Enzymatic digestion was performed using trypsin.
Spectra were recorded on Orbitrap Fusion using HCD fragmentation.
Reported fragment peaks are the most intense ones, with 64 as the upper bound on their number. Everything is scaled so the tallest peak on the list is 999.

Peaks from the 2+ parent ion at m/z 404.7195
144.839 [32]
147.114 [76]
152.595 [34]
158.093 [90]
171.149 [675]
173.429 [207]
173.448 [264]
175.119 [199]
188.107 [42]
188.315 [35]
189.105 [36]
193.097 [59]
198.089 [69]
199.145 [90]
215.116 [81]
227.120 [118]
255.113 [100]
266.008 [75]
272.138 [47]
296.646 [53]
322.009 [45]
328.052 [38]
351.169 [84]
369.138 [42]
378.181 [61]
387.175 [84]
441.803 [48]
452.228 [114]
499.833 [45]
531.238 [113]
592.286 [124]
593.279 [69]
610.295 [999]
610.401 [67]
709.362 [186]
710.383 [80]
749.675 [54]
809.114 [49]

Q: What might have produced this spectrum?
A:
1) VVGTGYGR (confidence 95%)

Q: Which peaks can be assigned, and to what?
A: 175.119 y(1), 452.228 y(4), 610.295 y(6), 709.362 y(7), 199.145 b(2), 158.093 y(1)-NH3, 215.116 y(2)-NH3, 378.181 y(3)-NH3, 592.286 y(6)-H2O, 296.646 y(6)-H2O²⁺, 171.149 a(2)

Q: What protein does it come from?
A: CoA enzyme activase (CD630_17500, Q186V6), residues 58 to 65.

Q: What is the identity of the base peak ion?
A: The ion y(6) accounts for m/z 610.295: the last 6 residues (GTGYGR), charge 1+.